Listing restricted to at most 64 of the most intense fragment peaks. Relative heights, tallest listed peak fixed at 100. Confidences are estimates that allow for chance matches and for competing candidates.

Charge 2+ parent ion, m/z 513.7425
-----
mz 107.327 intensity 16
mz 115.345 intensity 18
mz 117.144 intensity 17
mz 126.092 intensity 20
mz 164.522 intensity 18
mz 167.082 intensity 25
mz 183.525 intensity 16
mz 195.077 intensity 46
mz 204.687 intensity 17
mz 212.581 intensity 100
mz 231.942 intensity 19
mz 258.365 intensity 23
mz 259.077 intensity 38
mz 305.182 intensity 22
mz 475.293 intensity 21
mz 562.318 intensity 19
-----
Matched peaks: 259.077 b2-H2O, 305.182 y3, 475.293 y4, 126.092 immonium K(ac)-NH3, 562.318 y5
Possible identities:
#1 EM[Oxidation]STSK[Acetyl]TGK [75%]
Measured neutral mass: 1025.470 Da

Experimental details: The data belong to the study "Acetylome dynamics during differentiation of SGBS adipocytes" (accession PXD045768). The sample originates from Homo sapiens. Recorded for this sample: strain: SGBS; material: differentiating adipocytes (cells); treatment: adipogenic differentiation; extract: acetyl-lysine immunoaffinity enriched peptides. The enzyme used for digestion was trypsin. The instrument in this experiment was Q Exactive HF.